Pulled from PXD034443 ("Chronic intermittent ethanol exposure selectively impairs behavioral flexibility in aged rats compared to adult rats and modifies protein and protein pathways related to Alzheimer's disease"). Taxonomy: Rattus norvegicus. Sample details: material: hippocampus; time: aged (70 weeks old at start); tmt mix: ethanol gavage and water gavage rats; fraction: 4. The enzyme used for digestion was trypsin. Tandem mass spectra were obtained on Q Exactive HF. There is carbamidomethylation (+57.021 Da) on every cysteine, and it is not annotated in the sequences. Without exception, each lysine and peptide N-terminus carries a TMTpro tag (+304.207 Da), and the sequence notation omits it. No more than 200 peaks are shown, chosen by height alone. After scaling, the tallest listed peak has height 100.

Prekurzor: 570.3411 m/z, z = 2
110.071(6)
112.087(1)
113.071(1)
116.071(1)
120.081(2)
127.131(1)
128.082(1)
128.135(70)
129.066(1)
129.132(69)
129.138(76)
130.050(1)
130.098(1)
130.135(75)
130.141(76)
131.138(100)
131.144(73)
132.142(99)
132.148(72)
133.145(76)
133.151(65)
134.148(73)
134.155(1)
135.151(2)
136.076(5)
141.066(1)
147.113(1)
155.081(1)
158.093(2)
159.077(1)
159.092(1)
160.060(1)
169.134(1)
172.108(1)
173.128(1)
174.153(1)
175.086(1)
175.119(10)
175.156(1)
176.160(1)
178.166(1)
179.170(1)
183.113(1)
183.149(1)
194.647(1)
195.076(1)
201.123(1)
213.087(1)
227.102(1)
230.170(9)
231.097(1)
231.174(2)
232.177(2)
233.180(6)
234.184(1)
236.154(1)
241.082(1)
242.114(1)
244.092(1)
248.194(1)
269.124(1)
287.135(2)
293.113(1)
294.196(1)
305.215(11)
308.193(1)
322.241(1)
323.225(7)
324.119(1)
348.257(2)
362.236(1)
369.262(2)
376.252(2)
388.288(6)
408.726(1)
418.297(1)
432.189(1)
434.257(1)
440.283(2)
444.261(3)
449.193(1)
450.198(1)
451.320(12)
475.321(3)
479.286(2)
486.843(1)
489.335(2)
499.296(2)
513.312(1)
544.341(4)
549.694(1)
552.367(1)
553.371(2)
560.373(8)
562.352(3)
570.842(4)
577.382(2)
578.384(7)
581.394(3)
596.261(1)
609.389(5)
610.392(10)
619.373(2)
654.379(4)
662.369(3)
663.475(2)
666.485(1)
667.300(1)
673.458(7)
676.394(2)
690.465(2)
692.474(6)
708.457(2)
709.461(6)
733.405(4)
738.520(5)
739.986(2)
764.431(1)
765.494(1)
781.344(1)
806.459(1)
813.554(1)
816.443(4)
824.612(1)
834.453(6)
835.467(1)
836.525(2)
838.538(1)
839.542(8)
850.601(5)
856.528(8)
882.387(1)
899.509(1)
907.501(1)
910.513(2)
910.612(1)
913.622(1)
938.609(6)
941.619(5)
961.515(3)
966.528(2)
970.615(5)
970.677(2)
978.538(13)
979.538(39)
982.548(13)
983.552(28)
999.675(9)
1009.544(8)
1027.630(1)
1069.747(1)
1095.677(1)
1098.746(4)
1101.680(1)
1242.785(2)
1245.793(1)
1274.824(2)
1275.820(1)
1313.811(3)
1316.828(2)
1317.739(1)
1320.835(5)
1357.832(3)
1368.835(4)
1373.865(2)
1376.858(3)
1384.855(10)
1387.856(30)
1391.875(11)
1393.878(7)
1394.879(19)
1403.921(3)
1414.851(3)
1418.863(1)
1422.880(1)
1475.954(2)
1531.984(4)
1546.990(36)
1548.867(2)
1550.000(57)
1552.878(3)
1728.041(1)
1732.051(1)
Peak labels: 175.12: y1 +R; 764.43: y6; 376.25: b1 +A; 489.34: b2 +L; 560.37: b3 +A; 673.46: b4 +I; 836.53: b5 +Y; 158.09: y1-NH3; 287.14: y2-NH3; 450.20: y3-NH3; 348.26: a1; 112.09: Imm-R-NH3; 136.08: Imm-Y; 305.22: tag ion; 127.13: reporter; 128.14: reporter; 129.13: reporter; 129.14: reporter; 130.14: reporter; 130.14: reporter; 131.14: reporter; 131.14: reporter; 132.14: reporter; 132.15: reporter; 133.15: reporter; 133.15: reporter; 134.15: reporter; 134.16: reporter; 135.15: reporter
Candidate sequences:
  ALAIYER: fairly high
PTMs: only the fixed ones
Precursor error: +0.5 ppm
Explained intensity: 62%
Backbone bonds with an ion: 6 of 6
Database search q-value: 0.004
Protein match: Kinesin light chain 4 (Klc4, Q5PQM2)
Position in protein: 363-369
Protein's organism: Rattus norvegicus